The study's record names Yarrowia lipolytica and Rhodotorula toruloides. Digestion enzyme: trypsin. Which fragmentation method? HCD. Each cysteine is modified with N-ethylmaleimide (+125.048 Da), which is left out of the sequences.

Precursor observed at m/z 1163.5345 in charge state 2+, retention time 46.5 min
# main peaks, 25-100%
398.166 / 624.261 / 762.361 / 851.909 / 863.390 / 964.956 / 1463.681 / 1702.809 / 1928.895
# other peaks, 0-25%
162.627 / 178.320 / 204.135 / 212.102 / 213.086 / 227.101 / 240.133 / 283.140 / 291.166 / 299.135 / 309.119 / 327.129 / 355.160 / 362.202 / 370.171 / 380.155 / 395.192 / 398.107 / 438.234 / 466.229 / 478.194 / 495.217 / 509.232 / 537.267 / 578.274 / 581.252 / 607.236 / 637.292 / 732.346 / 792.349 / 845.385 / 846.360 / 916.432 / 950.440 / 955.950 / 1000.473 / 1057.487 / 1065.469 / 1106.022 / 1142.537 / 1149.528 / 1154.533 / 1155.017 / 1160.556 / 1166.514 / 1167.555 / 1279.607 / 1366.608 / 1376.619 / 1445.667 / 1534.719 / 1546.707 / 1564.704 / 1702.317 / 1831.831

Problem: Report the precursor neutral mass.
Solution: 2325.054 Da [(m/z − 1.00728) × 2].

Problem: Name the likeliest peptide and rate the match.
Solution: DPNAPEPAAPSITDSTPSTDASGK (prob. 0.99)

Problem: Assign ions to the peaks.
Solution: 204.14 (y2) | 212.10 (int. PN) | 213.09 (b2) | 227.10 (int. PE) | 240.13 (int. PAA) | 283.14 (int. PNA) | 291.17 (y3) | 299.14 (a3) | 309.12 (b3-H2O) | 327.13 (b3) | 362.20 (y4) | 370.17 (a4) | 380.16 (b4-H2O) | 395.19 (int. APEP) | 398.17 (b4) | 466.23 (int. PEPAA) | 478.19 (b5-NH3) | 495.22 (b5) | 509.23 (int. PNAPE) | 578.27 (y6) | 607.24 (b6-NH3) | 624.26 (b6) | 732.35 (y15(2+)) | 762.36 (y8) | 792.35 (b8) | 845.39 (b9-H2O) | 846.36 (b9-NH3) | 851.91 (y18(2+)) | 863.39 (b9) | 916.43 (y19(2+)) | 950.44 (y10) | 955.95 (y20-H2O(2+)) | 964.96 (y20(2+)) | 1000.47 (y21(2+)) | 1057.49 (y22(2+)) | 1065.47 (y11) | 1106.02 (y23(2+)) | 1142.54 (b12-H2O) | 1154.53 (precursor-H2O(2+)) | 1155.02 (precursor-NH3(2+)) | 1160.56 (b12) | 1166.51 (y12) | 1279.61 (y13) | 1376.62 (b14) | 1445.67 (b15-H2O) | 1463.68 (b15) | 1534.72 (y16) | 1546.71 (b16-H2O) | 1564.70 (b16) | 1702.81 (y18) | 1831.83 (y19) | 1928.90 (y20)

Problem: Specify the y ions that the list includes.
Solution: y2, y3, y4, y6, y8, y10, y11, y12, y13, y15, y16, y18, y19, y20, y21, y22 and y23.

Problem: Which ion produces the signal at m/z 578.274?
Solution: m/z 578.274 is y6: the last 6 residues (TDASGK), charge 1+.

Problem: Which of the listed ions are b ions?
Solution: b2, b3, b4, b5, b6, b8, b9, b12, b14, b15 and b16.